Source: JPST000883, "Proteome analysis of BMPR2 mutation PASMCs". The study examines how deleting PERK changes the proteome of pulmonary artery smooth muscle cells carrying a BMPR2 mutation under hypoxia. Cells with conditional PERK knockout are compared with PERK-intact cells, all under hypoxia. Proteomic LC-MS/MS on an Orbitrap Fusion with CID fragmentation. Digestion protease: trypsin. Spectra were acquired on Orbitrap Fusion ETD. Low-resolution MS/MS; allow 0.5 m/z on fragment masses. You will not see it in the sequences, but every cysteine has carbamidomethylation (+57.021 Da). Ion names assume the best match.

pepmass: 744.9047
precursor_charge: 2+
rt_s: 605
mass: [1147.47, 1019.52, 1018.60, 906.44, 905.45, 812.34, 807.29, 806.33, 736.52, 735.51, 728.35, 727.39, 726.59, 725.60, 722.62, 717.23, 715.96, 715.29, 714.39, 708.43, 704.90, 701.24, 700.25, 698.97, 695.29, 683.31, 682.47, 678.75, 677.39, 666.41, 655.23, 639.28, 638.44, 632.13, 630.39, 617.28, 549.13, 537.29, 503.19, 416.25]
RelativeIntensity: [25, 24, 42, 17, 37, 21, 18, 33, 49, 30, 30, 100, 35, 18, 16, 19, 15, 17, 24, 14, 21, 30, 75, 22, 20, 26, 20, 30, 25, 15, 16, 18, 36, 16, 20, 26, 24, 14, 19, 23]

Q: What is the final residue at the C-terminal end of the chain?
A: Arginine [R].

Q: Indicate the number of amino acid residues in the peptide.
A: It contains 13 residues.

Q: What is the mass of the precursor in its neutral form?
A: The calculation (m/z − 1.00728) × 2 returns 1487.795 Da.

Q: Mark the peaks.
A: 549.13 (y5+), 638.44 (y11++), 677.39 (y6+), 683.31 (b6+), 695.29 (y12++), 806.33 (y7+), 807.29 (y7+ isotope), 812.34 (b7+), 905.45 (y8+), 906.44 (y8+ isotope), 1018.60 (y9+), 1019.52 (y9+ isotope), 1147.47 (y10+)

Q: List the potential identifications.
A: VNKELVEKSEASR
Est. probability: 0.99